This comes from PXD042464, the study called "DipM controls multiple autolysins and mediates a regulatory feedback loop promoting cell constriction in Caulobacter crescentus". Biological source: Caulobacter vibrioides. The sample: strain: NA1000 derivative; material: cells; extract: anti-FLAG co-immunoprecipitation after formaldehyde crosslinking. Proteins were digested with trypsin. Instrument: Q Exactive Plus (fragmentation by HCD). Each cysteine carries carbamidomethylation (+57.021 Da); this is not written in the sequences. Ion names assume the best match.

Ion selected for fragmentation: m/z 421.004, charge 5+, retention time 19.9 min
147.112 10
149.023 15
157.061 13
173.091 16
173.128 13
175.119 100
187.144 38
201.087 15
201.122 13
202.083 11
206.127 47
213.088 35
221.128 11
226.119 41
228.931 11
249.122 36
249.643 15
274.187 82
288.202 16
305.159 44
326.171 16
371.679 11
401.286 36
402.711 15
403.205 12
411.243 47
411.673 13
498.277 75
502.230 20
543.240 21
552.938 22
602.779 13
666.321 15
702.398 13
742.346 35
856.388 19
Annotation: 175.119 [y1], 274.187 [y2], 411.243 [y3], 206.127 [y3++], 498.277 [y4], 249.643 [y4++], 742.346 [y6], 371.679 [y6++], 856.388 [y7], 502.230 [y8++], 666.321 [y11++], 552.938 [y14+++], 202.083 [b3], 305.159 [y5-H2O++], 173.091 [int. AE-CO], 201.087 [int. AE], 213.088 [int. PD], 326.171 [int. PDL]
Candidates, best first:
- GGSDKPDLKAEFNDESHVR | near certain
PTMs: none
Calculated mass: 2099.9872 Da
Explained intensity: 65%
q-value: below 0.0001
From protein: Peptidyl-prolyl cis-trans isomerase (CCNA_01655, A0A0H3C7Y1)
Position in protein: 68-86
Taxon: Caulobacter vibrioides
Residues whose order the peaks leave open: G1-S3, D4-K5, P6-L8, K9-E11, D14-E15